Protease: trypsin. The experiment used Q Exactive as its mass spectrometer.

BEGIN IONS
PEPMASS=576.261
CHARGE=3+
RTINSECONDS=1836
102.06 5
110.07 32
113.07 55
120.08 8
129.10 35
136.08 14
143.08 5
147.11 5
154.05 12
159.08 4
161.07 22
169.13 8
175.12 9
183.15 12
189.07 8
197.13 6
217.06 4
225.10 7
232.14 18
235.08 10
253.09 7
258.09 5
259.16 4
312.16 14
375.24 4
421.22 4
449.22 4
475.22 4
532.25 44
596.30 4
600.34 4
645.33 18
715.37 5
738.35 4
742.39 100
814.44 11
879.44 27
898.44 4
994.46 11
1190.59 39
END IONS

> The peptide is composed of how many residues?
17 residues.

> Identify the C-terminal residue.
Arginine, R.

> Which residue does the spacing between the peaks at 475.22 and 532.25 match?
For a gap of 57.03, the match is glycine (G), with residue mass 57.02.

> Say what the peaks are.
| m/z | ion |
|---|---|
| 175.12 | y1 +R |
| 232.14 | y2 +G |
| 475.22 | y5 +GGE |
| 532.25 | y6 +G |
| 645.33 | y7 +L |
| 742.39 | y8 +P |
| 879.44 | y9 +H |
| 994.46 | y10 +D |
| 1190.59 | y12 +PV |
| 189.07 | b2 +GM |
| 258.09 | b3-H2O |
| 161.07 | a2 |
| 169.13 | internal PV-CO |
| 197.13 | internal PV |
| 217.06 | internal SM[Oxidation]-H2O |
| 225.10 | internal DH-CO |
| 235.08 | internal SM[Oxidation] |
| 253.09 | internal DH |
| 312.16 | internal PVD |
| 449.22 | internal PVDH |
| 102.06 | imm E |
| 110.07 | imm H |

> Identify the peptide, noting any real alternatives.
GMSM[Oxidation]NPVDHPLGGGEGR (high, 98%)

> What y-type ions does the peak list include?
y1, y2, y5, y6, y7, y8, y9, y10 and y12.

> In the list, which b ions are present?
b2.

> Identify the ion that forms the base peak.
The ion y8 gives the peak at m/z 742.39; it corresponds to the last 8 residues (PLGGGEGR), charge 1+.

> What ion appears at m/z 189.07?
The ion at m/z 189.07 is b2, corresponding to the first 2 residues (GM), charge 1+.